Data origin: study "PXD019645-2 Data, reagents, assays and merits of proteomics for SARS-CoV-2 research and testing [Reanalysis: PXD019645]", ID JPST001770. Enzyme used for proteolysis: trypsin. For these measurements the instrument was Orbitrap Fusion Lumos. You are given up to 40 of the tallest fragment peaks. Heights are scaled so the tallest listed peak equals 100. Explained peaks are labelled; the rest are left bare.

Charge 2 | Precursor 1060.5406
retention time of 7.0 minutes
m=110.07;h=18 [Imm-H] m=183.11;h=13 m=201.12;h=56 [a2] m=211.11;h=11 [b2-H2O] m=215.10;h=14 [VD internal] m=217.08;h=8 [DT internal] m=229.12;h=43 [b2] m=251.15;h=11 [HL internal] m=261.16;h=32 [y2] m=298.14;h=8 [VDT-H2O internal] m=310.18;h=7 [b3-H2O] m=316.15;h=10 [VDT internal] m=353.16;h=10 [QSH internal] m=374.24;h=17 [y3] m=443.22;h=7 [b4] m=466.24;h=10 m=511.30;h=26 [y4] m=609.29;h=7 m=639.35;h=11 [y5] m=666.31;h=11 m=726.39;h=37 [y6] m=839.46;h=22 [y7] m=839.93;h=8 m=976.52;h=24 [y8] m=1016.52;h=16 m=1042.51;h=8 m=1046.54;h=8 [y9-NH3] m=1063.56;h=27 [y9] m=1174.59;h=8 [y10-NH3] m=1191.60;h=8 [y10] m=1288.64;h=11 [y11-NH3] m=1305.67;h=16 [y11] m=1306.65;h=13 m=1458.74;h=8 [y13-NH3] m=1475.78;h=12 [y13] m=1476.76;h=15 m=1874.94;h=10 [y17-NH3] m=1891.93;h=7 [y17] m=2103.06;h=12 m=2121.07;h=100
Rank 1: EVVDTTGLNQSHLSQHLNK
Match confidence: 0.99
Modifications: none; Matched intensity: 70%; Cleavages seen: 13 of 18; Residues the ladder does not order: E1-V2, V3-D4, G7-L8, N18-K19